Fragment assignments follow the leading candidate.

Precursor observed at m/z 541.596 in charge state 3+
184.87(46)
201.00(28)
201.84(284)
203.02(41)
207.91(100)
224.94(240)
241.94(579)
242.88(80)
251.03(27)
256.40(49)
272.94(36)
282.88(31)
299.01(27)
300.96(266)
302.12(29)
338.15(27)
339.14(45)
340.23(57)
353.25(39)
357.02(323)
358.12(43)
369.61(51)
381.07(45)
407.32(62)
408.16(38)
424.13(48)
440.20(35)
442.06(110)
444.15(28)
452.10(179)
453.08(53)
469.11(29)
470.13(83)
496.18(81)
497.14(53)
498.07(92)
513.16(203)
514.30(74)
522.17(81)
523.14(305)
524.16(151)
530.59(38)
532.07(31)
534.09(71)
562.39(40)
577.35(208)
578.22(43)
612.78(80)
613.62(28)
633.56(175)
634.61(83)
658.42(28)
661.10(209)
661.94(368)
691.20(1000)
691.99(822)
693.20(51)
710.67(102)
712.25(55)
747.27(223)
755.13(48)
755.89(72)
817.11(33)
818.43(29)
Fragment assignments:
y4	522.17
y8^2	498.07
y10^2	577.35
y11^2	633.56
y12^2	691.20
b2	241.94
b3	357.02
b4	470.13
b2-NH3	224.94
b4-H2O	452.10
a4	442.06
b3 isotope	358.12
Proposed sequence: LQDISAEESKDMTR (99%)
PTMs: none
Matched intensity: 39%
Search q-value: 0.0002
Species: Escherichia coli
Neutral mass: 1621.766 Da
Residues whose order the peaks leave open: L1-Q2, S5-A6, E7-K10, D11-R14

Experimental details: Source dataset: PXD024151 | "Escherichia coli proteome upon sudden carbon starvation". The sample material stems from Escherichia coli. The study compares the proteome of Escherichia coli in exponential growth in LB with cells that were suddenly shifted to carbon-free M9 salts for 4 hours. Each condition has two biological replicates, analysed label-free. Recorded for this sample: material: cells. The peptides come from proteins digested with trypsin. Precursors were fragmented using CID; instrument: LTQ Orbitrap Elite. Fragment masses are of low resolution, good to about 0.5 m/z.